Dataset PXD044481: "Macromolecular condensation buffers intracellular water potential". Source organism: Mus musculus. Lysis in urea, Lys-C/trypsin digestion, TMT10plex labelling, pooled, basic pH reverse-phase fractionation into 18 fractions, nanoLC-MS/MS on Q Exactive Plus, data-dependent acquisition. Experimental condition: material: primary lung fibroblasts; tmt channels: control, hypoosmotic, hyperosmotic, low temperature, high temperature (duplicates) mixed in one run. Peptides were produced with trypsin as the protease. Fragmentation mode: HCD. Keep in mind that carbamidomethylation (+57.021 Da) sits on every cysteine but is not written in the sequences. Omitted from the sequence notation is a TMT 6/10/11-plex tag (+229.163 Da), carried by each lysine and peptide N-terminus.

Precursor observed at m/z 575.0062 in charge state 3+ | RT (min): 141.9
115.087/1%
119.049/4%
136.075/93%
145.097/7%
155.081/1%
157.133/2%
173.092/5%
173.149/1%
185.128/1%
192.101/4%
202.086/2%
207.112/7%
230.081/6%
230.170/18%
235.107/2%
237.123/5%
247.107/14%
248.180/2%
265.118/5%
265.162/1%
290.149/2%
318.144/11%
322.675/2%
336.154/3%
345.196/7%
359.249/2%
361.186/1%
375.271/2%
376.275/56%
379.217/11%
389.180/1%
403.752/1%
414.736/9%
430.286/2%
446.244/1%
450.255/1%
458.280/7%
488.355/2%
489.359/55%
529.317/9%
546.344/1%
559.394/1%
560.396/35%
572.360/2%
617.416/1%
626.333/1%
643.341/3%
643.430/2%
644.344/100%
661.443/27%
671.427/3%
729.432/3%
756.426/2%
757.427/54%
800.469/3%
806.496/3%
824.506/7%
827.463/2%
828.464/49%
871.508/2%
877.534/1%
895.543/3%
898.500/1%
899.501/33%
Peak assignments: [(644.344, "b4"), (136.075, "imm. Y"), (376.275, "y1"), (489.359, "y2"), (757.427, "b5"), (828.464, "b6"), (560.396, "y3"), (899.501, "b7"), (661.443, "y4"), (230.170, "whole tag"), (247.107, "internal YT-H2O"), (318.144, "internal AYT-H2O"), (529.317, "b3"), (207.112, "internal AY-CO"), (458.280, "b2"), (345.196, "b1"), (145.097, "internal TA-CO"), (824.506, "y5"), (237.123, "internal YT-CO"), (173.092, "internal TA"), (265.118, "internal YT"), (800.469, "a6"), (806.496, "y5-H2O"), (729.432, "a5"), (895.543, "y6"), (336.154, "internal AYT"), (235.107, "internal AY"), (871.508, "a7"), (157.133, "internal LA-CO"), (430.286, "a2"), (359.249, "y1-NH3"), (643.430, "y4-H2O"), (877.534, "y6-H2O"), (185.128, "internal LA"), (403.752, "y5-H2O++"), (155.081, "internal TA-H2O"), (626.333, "b4-H2O")]
Assignment: DLADLAAYTALK - 99%
PTMs: only the fixed ones
Theoretical neutral mass: 1721.9969 Da
Error: -0.1 ppm
Share of listed intensity explained: 90%
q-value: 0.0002
Measured neutral mass: 1721.997 Da